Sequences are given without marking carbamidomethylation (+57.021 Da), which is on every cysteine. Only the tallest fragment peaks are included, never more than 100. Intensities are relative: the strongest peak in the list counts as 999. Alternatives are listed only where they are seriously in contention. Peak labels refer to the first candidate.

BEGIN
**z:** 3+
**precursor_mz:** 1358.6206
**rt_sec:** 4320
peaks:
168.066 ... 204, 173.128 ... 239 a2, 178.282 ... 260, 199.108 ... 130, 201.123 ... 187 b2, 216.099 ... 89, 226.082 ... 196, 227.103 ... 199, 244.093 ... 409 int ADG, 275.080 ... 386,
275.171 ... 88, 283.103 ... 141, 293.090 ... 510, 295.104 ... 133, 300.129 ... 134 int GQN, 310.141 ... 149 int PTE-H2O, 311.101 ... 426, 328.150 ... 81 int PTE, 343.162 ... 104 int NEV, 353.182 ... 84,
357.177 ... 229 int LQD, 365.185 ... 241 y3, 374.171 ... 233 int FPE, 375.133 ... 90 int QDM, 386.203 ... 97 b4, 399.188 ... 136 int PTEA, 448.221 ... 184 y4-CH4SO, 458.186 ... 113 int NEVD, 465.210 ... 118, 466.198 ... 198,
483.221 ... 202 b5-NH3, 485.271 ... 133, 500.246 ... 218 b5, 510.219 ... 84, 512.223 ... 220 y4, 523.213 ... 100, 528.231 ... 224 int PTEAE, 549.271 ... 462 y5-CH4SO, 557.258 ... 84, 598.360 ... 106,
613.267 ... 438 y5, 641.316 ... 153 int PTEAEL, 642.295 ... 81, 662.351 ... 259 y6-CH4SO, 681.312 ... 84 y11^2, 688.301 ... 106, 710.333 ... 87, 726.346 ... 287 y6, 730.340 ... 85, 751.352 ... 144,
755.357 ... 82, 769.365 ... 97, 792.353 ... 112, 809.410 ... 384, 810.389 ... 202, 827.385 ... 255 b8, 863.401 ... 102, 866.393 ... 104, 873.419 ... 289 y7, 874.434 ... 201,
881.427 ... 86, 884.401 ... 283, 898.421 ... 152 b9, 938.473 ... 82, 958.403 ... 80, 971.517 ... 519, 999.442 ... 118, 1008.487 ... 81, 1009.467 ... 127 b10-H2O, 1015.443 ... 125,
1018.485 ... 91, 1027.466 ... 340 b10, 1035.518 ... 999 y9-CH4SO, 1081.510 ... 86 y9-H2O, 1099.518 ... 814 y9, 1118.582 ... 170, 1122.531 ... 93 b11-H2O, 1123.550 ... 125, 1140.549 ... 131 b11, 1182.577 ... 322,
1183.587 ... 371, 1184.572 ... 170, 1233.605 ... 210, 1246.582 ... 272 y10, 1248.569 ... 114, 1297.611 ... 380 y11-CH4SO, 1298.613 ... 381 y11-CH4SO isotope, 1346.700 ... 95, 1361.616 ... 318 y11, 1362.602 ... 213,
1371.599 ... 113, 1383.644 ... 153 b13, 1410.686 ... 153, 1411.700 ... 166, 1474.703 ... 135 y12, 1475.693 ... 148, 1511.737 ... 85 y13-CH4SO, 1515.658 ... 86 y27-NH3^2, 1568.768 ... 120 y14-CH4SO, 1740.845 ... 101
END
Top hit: SLGQNPTEAELQDMINEVDADGNGTIDFPEFLTM[Oxidation]M[Oxidation]AK [probable, 90%]
Elemental formula: C172H269N43O65S3
Calculated monoisotopic mass: 4072.8228 Da
Intensity explained: 53%
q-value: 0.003
Order not shown by the fragments: S1-L2, G3-Q4, P6-E8, Q12-D13, M14-T25, P29-E30, M35-K37

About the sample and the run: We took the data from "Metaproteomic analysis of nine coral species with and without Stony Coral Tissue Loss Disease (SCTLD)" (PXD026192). Metaproteomic survey of the coral holobiont in nine reef-building coral species sampled as apparently healthy colonies or colonies with Stony Coral Tissue Loss Disease (SCTLD), to find molecular traits of disease progression shared across species. The runs here cover six species. The sample: organism: Meandrina meandrites; material: coral nubbin (tissue with skeleton). Digestion enzyme: trypsin. Which instrument? Orbitrap Fusion Lumos.